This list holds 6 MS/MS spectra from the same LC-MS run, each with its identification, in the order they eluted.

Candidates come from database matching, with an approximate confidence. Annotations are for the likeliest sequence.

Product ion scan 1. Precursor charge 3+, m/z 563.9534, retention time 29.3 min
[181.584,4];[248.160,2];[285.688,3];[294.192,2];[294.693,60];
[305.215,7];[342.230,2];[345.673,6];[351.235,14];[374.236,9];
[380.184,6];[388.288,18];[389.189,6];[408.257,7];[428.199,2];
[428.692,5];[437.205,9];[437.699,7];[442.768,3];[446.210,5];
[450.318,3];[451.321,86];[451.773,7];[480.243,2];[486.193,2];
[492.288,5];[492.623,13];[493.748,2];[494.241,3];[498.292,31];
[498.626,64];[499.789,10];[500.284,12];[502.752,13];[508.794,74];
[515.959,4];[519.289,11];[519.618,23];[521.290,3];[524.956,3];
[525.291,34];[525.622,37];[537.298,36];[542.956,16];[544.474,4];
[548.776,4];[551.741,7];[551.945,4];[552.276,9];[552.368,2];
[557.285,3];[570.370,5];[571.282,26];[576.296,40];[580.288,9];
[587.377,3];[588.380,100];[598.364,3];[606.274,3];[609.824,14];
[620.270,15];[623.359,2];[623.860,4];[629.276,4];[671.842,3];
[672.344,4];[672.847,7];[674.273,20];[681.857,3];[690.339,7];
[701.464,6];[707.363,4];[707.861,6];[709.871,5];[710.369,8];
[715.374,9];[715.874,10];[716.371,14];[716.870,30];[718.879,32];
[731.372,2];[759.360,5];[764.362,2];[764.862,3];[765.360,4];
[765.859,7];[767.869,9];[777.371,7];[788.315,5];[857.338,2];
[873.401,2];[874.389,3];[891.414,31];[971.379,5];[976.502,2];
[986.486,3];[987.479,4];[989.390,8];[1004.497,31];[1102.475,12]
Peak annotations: 451.32 = y1 +K(tmtpro), 588.38 = y2 +H, 294.69 = y2++, 701.46 = y3 +I, 351.24 = y3++, 408.26 = y4++ +N, 451.77 = y5++ +S, 508.79 = y6++ +N, 609.82 = y8++ +SD, 674.27 = b3 +(tmtpro)-S(ph)SD, 788.32 = b4 +N, 989.39 = b6 +SN, 1102.48 = b7 +I, 620.27 = b8++ +H, 570.37 = y2-H2O, 442.77 = y5-H2O++, 499.79 = y6-H2O++, 500.28 = y6-NH3++, 576.30 = b3-H3PO4, 690.34 = b4-H3PO4, 777.37 = b5-H3PO4, 857.34 = b5-H2O, 891.41 = b6-H3PO4, 971.38 = b6-H2O, 1004.50 = b7-H3PO4, 571.28 = b8-H3PO4++, 305.22 = whole tag
Proposed peptides:
- (tmtpro)-S(ph)SDNSNIHK(tmtpro)	0.98

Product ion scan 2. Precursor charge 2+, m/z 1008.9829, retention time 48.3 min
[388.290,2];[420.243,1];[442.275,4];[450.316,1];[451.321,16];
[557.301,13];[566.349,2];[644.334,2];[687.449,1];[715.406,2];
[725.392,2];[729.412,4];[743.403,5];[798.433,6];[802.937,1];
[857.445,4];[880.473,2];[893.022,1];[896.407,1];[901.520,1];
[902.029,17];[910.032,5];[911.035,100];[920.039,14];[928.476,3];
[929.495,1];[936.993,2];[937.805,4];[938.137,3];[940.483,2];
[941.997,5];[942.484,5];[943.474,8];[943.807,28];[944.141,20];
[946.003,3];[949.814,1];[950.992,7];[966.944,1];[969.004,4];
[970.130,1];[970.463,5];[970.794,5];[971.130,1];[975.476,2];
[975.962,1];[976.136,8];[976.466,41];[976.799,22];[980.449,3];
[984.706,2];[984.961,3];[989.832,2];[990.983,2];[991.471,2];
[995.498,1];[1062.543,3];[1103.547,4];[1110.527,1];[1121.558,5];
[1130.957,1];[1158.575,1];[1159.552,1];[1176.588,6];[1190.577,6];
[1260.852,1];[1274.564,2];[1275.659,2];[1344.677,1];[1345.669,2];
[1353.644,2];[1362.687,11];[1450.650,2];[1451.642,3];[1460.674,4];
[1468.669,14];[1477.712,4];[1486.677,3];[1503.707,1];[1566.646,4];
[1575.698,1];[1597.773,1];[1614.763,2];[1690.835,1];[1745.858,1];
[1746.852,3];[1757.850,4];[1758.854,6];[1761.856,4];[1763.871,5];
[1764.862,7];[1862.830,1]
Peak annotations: 451.32 = y1 +K(tmtpro), 566.35 = y2 +D, 729.41 = y3 +Y, 896.41 = y4 +S(ph), 1274.56 = y7 +NTY, 1460.67 = y9 +SV, 1575.70 = y10 +D, 442.28 = b1 +(tmtpro)-H, 557.30 = b2 +D, 644.33 = b3 +S, 743.40 = b4 +V, 857.45 = b5 +N, 1121.56 = b7 +TY, 1566.65 = b10 +S(ph)YD, 798.43 = y4-H3PO4, 1062.54 = y6-H3PO4, 1176.59 = y7-H3PO4, 1275.66 = y8-H3PO4, 1362.69 = y9-H3PO4, 1477.71 = y10-H3PO4, 725.39 = b4-H2O, 940.48 = b6-H2O, 1103.55 = b7-H2O, 1190.58 = b8-H3PO4, 1353.64 = b9-H3PO4, 1468.67 = b10-H3PO4, 715.41 = a4
Proposed peptides:
- (tmtpro)-HDSVNTYS(ph)YDK(tmtpro)	0.99

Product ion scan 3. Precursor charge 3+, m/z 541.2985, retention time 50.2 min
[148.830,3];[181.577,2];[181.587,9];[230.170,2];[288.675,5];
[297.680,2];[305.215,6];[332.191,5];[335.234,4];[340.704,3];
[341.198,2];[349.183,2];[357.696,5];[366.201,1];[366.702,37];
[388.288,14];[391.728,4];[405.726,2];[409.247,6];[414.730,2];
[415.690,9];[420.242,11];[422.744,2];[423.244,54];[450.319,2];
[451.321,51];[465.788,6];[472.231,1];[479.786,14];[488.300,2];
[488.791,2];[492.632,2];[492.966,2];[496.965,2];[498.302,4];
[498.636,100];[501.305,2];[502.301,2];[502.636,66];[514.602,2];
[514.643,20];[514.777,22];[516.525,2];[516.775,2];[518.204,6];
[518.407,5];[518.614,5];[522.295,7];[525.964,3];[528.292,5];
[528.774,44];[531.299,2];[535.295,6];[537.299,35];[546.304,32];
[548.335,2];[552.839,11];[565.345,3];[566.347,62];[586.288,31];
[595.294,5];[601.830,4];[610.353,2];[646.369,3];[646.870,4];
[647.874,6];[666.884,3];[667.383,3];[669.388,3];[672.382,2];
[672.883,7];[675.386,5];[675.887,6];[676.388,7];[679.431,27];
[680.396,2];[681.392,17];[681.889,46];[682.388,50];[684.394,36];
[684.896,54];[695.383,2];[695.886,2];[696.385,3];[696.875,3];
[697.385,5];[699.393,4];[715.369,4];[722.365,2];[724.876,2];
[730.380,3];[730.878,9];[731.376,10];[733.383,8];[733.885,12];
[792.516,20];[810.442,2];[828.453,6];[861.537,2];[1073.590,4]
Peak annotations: 451.32 = y1 +K(tmtpro), 566.35 = y2 +D, 679.43 = y3 +I, 792.52 = y4 +L, 601.83 = y7++ +RSS(ph), 420.24 = b1 +(tmtpro)-D, 288.68 = b2++ +R, 332.19 = b3++ +S, 415.69 = b4++ +S(ph), 472.23 = b5++ +L, 528.77 = b6++ +I, 586.29 = b7++ +D, 548.34 = y2-H2O, 861.54 = y5-H3PO4, 514.78 = y6-H2O++, 552.84 = y7-H3PO4++, 366.70 = b4-H3PO4++, 423.24 = b5-H3PO4++, 479.79 = b6-H3PO4++, 1073.59 = b7-H3PO4, 537.30 = b7-H3PO4++, 535.30 = prec-H2O+++, 305.22 = whole tag
Proposed peptides:
- (tmtpro)-DRSS(ph)LIDK(tmtpro)	0.90
- (tmtpro)-DRS(ph)SLIDK(tmtpro)	0.05

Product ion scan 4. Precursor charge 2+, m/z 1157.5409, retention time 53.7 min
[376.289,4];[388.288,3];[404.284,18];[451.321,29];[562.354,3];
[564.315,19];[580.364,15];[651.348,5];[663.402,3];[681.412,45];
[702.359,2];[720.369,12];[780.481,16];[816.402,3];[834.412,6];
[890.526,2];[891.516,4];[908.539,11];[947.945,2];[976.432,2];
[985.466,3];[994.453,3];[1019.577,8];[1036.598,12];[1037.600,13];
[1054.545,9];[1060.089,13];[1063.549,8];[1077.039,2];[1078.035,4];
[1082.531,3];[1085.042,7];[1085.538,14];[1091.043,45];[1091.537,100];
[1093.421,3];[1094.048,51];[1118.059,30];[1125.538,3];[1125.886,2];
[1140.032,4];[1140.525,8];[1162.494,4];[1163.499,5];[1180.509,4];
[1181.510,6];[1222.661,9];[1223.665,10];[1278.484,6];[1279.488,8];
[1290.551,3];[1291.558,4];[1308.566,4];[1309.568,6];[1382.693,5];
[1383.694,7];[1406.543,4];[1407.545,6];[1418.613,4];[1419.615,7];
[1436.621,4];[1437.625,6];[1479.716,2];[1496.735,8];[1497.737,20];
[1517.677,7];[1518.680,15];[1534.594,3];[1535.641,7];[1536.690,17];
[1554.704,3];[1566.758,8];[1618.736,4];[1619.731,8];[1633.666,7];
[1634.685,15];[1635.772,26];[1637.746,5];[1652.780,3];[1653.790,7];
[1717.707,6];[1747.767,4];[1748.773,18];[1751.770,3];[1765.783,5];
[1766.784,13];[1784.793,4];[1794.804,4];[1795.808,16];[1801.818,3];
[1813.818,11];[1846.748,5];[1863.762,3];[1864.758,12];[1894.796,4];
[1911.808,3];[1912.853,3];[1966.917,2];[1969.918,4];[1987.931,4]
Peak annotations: 451.32 = y1 +K(tmtpro), 580.36 = y2 +E, 681.41 = y3 +T, 780.48 = y4 +V, 908.54 = y5 +Q, 1036.60 = y6 +Q, 1222.66 = y8 +GE, 1382.69 = y9 +C(cam), 1496.74 = y10 +N, 404.28 = b1 +(tmtpro)-V, 564.32 = b2 +C(cam), 651.35 = b3 +S, 1278.48 = b8, 1406.54 = b9 +Q, 1534.59 = b10 +Q, 1633.67 = b11 +V, 1863.76 = b13 +TE, 562.35 = y2-H2O, 663.40 = y3-H2O, 890.53 = y5-H2O, 891.52 = y5-NH3, 1019.58 = y6-NH3, 1479.72 = y10-NH3, 1652.78 = y12-H3PO4, 720.37 = b4-H3PO4, 834.41 = b5-H3PO4, 1180.51 = b8-H3PO4, 1308.57 = b9-H3PO4, 1436.62 = b10-H3PO4, 1717.71 = b12-NH3, 1765.78 = b13-H3PO4, 1846.75 = b13-NH3, 376.29 = a1, 1037.60 = y6 isotope, 1223.67 = y8 isotope, 1279.49 = b8 isotope, 1309.57 = b9-H3PO4 isotope, 1383.69 = y9 isotope, 1407.55 = b9 isotope, 1437.63 = b10-H3PO4 isotope
Proposed peptides:
- (tmtpro)-VC(cam)SS(ph)NC(cam)GEQQVTEK(tmtpro)	0.98

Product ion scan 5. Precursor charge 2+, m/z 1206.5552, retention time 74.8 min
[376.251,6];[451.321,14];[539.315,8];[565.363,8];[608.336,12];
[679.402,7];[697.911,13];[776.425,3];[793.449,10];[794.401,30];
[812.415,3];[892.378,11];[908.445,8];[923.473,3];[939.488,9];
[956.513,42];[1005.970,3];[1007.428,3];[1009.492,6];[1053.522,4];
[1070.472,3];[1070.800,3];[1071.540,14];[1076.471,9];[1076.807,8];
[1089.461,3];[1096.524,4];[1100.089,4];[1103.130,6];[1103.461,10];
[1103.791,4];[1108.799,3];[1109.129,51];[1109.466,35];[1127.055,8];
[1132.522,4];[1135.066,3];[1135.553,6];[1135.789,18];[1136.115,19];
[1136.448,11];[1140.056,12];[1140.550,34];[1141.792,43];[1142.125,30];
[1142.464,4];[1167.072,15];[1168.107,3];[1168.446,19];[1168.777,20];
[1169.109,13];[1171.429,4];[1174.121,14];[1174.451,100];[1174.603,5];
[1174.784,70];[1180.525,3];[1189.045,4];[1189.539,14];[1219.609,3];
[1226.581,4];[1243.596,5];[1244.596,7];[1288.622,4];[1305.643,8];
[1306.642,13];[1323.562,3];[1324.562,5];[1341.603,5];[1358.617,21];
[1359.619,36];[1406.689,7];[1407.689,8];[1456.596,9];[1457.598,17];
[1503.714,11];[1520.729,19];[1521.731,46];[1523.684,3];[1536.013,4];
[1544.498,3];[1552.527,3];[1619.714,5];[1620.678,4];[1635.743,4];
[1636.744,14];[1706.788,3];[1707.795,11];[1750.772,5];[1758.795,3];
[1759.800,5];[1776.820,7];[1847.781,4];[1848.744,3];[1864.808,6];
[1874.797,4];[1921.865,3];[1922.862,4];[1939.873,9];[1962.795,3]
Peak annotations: 451.32 = y1 +K(tmtpro), 565.36 = y2 +N, 679.40 = y3 +N, 793.45 = y4 +N, 956.51 = y5 +Y, 1071.54 = y6 +D, 1305.64 = y8 +SF, 1406.69 = y9 +T, 1520.73 = y10 +N, 1706.79 = y12 +AD, 376.25 = b1 +(tmtpro)-A, 539.32 = b2 +Y, 892.38 = b5 +S(ph)AD, 1456.60 = b10, 776.43 = y4-NH3, 939.49 = y5-NH3, 1053.52 = y6-H2O, 1288.62 = y8-NH3, 1503.71 = y10-NH3, 608.34 = b3-H3PO4, 794.40 = b5-H3PO4, 908.45 = b6-H3PO4, 1009.49 = b7-H3PO4, 1089.46 = b7-H2O, 1096.52 = b8-H3PO4, 1243.60 = b9-H3PO4, 1323.56 = b9-H2O, 1358.62 = b10-H3PO4, 1244.60 = b9-H3PO4 isotope, 1407.69 = y9 isotope
Proposed peptides:
- (tmtpro)-AYS(ph)ADNTSFDYNNNK(tmtpro)	0.99

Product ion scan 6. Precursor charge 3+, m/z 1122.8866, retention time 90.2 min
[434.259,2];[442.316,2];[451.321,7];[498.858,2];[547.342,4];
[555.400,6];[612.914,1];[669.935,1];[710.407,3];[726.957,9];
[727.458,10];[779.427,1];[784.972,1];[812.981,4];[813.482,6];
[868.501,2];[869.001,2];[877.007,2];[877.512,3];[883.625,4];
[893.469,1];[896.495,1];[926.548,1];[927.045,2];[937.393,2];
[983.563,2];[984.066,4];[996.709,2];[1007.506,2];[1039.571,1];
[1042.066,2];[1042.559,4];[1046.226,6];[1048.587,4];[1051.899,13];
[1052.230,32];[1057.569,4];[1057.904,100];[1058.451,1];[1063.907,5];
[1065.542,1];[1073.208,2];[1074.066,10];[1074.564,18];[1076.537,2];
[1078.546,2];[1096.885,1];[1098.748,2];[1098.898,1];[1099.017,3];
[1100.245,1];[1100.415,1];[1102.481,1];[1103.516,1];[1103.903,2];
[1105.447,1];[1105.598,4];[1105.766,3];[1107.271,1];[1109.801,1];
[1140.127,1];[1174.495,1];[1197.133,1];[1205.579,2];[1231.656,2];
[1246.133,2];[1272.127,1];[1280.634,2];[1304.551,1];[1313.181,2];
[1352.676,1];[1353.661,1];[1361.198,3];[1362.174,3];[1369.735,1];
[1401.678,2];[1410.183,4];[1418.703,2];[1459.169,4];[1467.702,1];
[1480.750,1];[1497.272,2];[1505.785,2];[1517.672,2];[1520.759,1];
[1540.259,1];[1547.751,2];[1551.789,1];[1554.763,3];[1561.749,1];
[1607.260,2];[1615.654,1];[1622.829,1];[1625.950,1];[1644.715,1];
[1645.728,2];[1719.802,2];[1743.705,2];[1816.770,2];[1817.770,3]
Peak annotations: 451.32 = y1 +K(tmtpro), 883.63 = y2 +K(tmtpro), 442.32 = y2++, 996.71 = y3 +I, 498.86 = y3++, 1109.80 = y4 +I, 555.40 = y4++, 612.91 = y5++ +D, 669.94 = y6++ +N, 726.96 = y7++ +N, 812.98 = y9++ +GD, 877.01 = y10++ +Q, 926.55 = y11++ +V, 983.56 = y12++ +N, 434.26 = b1 +(tmtpro)-E, 547.34 = b2 +I, 710.41 = b3 +Y, 868.50 = y10-NH3++, 1039.57 = y13-NH3++, 779.43 = b4-H3PO4, 893.47 = b5-H3PO4, 1007.51 = b6-H3PO4, 1644.72 = b11-H3PO4, 1816.77 = b13-H3PO4, 727.46 = y7++ isotope, 813.48 = y9++ isotope, 869.00 = y10-NH3++ isotope, 877.51 = y10++ isotope, 927.05 = y11++ isotope, 984.07 = y12++ isotope, 1645.73 = b11-H3PO4 isotope, 1817.77 = b13-H3PO4 isotope
Proposed peptides:
- (tmtpro)-EIYS(ph)NNS(ph)ENVQGDNNDIIK(tmtpro)K(tmtpro)	0.99

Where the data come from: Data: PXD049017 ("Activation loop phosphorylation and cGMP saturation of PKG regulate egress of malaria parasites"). This one is from Plasmodium falciparum 3D7. Sample conditions: strain: 3D7; material: schizonts; treatment: compound 2 for 2 h then washout for 15 min; extract: phosphopeptides (SMOAC TiO2 and Fe-NTA), high pH reversed-phase fraction; tmt mix: PKG-GFP control, pkg T695A and pkg T695E lines (rapamycin treated), 3 biological x 2 technical replicates; fraction: 4. The proteins underwent trypsin digestion. Spectra were acquired by CID fragmentation; the instrument was Orbitrap Eclipse.